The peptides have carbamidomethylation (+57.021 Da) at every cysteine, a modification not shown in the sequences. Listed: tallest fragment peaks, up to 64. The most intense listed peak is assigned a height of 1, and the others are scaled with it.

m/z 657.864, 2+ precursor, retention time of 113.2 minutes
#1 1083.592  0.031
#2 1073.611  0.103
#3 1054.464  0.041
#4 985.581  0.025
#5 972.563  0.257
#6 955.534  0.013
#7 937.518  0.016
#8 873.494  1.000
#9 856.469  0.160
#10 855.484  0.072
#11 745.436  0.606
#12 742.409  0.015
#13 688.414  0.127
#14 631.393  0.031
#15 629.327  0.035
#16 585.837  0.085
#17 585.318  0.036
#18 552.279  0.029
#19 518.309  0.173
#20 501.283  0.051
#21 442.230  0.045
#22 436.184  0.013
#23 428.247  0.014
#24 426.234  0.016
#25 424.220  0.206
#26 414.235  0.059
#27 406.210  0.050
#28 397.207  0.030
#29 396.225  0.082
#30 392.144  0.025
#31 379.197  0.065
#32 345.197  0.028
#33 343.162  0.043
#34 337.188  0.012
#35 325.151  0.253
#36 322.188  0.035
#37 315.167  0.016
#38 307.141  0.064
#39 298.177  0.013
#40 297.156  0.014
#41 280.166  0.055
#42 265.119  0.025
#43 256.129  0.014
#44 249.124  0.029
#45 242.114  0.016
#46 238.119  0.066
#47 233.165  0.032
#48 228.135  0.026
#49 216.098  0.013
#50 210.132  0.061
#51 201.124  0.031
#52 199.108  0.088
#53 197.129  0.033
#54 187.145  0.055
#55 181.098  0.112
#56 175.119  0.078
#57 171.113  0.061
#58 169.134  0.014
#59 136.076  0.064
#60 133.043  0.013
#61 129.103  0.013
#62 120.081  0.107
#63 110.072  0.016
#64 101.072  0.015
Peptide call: SGPTVQGGLPVFR
How sure: confident, 99%
Close rivals: nothing close
Mods: none; Calculated mass: 1313.7092 Da; Matched intensity: 80%; Bonds covered: 10 of 12; Protein match: Phospholipase B-like 1 (PLBD1, Q6P4A8); Position in protein: 509-521; Measured neutral mass: 1313.713 Da; Order taken from the database: S1-G2, P10-V11
Assigned peaks: 101.072 [imm(Q)], 120.081 [imm(F)], 169.134 [internal-PV-CO], 171.113 [internal-GL], 175.119 [y1+], 181.098 [internal-PT-H2O], 197.129 [internal-PV], 199.108 [internal-PT], 201.124 [internal-TV], 228.135 [internal-VQ], 238.119 [internal-GPT-H2O], 242.114 [b3+], 256.129 [internal-GPT], 280.166 [internal-PTV-H2O], 298.177 [internal-PTV], 315.167 [a4+], 322.188 [y2+], 325.151 [b4-H2O+], 343.162 [b4+], 414.235 [a5+], 424.220 [b5-H2O+], 426.234 [internal-PTVQ], 442.230 [b5+], 501.283 [y4-NH3+], 518.309 [y4+], 552.279 [b6-H2O+], 585.837 [y11++], 631.393 [y5+], 688.414 [y6+], 745.436 [y7+], 856.469 [y8-NH3+], 873.494 [y8+], 955.534 [y9-NH3+], 972.563 [y9+], 1073.611 [y10+]

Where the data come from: Derived from Homo sapiens. The sample: material: stimulated saliva; extract: LysC and trypsin digest; method: nano-LC C18 reversed phase, Q Exactive HF, top12 DDA HCD. The experiment used HCD for fragmentation.